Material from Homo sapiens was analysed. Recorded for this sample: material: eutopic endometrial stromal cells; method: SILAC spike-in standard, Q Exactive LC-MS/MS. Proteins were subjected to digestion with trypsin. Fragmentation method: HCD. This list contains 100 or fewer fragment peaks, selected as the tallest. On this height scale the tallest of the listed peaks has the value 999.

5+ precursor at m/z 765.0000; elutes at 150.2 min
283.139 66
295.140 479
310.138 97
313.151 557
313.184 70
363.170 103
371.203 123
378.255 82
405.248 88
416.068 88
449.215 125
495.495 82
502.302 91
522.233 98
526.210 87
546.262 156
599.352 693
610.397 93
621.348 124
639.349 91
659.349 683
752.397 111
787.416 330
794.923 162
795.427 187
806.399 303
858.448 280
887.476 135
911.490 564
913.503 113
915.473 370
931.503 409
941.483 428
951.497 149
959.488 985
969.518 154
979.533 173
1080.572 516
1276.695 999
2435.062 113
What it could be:
* RYEPIQATPPPPPLPSQYAQPSQPVTSASLHIHSK selected as M+1 (45%)
* RYEPIQATPPPPPLPSQ[Deamidated]YAQPSQPVTSASLHIHSK (20%)
* RYEPIQATPPPPPLPSQYAQ[Deamidated]PSQPVTSASLHIHSK (20%)
* RYEPIQATPPPPPLPSQYAQPSQ[Deamidated]PVTSASLHIHSK (5%)
Protein: Tight junction protein 1 (TJP1, Q07157); Protein's organism: Homo sapiens; Observed mass: 3819.964 Da (M+1 peak)
Matched peaks for the first candidate: int. PSQ-H2O (295.140), int. PSQ (313.151), int. IQA (313.184), y3+ (371.203), int. PPPL (405.248), b3+ (449.215), int. PPPPL (502.302), b4+ (546.262), int. PPPPPL (599.352), y5+ (621.348), b5+ (659.349), b6+ (787.416), y15++ (794.923), y15++ isotope (795.427), b7+ (858.448), a8+ (931.503), b8-H2O+ (941.483), b8+ (959.488), y9+ (979.533), y10+ (1080.572), y12+ (1276.695)